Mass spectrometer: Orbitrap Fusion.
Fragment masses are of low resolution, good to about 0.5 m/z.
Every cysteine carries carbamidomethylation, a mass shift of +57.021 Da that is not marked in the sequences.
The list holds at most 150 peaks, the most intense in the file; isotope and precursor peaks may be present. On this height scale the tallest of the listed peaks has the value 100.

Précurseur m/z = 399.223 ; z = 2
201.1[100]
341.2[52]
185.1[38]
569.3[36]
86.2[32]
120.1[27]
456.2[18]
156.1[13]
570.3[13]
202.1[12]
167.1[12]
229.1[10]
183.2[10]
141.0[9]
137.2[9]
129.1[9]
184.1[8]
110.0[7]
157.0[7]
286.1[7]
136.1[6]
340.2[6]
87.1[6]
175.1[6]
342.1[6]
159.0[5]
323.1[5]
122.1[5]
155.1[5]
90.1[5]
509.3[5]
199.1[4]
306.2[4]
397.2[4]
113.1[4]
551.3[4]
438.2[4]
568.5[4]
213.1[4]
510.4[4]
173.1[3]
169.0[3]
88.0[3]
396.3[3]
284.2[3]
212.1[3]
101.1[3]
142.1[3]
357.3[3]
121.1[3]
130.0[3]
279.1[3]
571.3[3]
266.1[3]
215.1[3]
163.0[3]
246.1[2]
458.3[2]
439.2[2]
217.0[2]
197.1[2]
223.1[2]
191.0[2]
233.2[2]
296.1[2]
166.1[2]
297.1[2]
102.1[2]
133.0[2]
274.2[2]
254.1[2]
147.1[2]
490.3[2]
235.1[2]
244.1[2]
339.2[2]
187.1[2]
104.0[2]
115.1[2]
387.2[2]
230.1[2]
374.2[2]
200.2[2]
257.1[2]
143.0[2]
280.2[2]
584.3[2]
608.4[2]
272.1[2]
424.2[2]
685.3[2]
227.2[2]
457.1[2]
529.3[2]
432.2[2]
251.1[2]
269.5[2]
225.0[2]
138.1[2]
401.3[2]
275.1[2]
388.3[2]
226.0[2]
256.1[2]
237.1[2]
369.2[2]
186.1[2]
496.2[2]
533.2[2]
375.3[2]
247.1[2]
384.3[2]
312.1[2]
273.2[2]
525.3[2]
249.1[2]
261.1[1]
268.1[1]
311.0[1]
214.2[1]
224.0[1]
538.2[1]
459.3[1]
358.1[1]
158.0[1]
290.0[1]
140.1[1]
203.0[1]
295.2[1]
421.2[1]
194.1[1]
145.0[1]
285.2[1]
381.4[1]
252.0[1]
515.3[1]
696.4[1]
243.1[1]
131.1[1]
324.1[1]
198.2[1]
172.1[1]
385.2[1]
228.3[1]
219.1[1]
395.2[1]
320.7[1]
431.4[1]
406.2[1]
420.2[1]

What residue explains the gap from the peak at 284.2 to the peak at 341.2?
The peaks are 57.0 apart, matching glycine (G) with residue mass 57.0.

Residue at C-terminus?
Arginine, R.

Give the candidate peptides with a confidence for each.
DILDGVR(+10) (99%)

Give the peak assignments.
201.1 (a2), 341.2 (y3), 185.1 (y1), 569.3 (y5), 86.2 (imm. L/I), 456.2 (y4), 570.3 (y5 M+1), 167.1 (y1-H2O), 229.1 (b2), 551.3 (y5-H2O), 438.2 (y4-H2O), 284.2 (y2), 266.1 (y2-H2O), 457.1 (y4 M+1)